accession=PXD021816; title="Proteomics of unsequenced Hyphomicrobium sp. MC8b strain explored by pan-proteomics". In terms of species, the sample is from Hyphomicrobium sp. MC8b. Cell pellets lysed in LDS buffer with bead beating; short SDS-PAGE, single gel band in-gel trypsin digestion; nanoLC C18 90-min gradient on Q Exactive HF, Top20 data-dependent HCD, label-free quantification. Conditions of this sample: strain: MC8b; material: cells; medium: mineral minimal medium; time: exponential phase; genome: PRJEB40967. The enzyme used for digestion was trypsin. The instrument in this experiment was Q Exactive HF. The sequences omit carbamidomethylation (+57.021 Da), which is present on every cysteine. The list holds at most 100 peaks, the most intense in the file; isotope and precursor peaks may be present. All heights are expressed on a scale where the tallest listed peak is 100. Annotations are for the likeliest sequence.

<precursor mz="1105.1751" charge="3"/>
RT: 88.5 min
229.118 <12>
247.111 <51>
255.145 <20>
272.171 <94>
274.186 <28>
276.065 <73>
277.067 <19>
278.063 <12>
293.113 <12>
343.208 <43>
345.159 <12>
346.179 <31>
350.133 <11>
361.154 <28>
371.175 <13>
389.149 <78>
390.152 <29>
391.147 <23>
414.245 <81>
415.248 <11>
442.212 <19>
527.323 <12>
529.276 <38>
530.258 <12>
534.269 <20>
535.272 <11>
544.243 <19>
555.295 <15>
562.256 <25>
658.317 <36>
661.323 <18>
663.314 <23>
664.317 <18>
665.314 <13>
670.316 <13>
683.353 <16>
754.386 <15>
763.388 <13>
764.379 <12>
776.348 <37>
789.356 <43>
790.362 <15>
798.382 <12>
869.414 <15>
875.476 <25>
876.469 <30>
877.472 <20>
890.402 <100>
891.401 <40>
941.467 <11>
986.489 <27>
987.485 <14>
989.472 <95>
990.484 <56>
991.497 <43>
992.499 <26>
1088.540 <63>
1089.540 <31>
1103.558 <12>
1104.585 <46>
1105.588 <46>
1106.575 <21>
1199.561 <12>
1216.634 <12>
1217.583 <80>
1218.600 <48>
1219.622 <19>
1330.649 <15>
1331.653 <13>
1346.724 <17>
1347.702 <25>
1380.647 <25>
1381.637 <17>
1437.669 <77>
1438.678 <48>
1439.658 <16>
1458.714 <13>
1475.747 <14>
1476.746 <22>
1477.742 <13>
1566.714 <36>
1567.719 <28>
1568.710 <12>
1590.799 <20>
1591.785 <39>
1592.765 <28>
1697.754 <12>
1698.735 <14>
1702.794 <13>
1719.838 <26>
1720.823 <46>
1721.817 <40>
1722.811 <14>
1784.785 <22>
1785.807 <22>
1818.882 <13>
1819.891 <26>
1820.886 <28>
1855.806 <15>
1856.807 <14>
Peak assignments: 229.118: int. ID; 247.111: b2; 255.145: y2-NH3; 272.171: y2; 293.113: int. YE; 343.208: y3; 345.159: int. ICA; 346.179: b3; 350.133: int. EGY; 371.175: int. PIC; 389.149: int. AMEG; 390.152: int. AMEG M+1; 414.245: y4; 415.248: y4 M+1; 442.212: int. PICA; 529.276: y5; 544.243: b5-H2O; 555.295: int. PICAL; 562.256: b5; 658.317: y6; 789.356: y7; 790.362: y7 M+1; 869.414: b8-H2O; 890.402: y8; 891.401: y8 M+1; 989.472: y9; 990.484: y9 M+1; 1088.540: y10; 1089.540: y10 M+1; 1199.561: y11-H2O; 1217.583: y11; 1380.647: y12; 1437.669: y13; 1438.678: y13 M+1; 1566.714: y14; 1567.719: y14 M+1; 1568.710: y14 M+2; 1697.754: y15
First choice: VM[Oxidation]VSEIDPICALQ[Deamidated]AAMEGYEVVTMEDAAPR via the M+1 peak 70% / VM[Oxidation]VSEIDPICALQAAMEGYEVVTMEDAAPR via the M+2 peak 20%
Either deamidation, or the instrument picked a heavier isotope.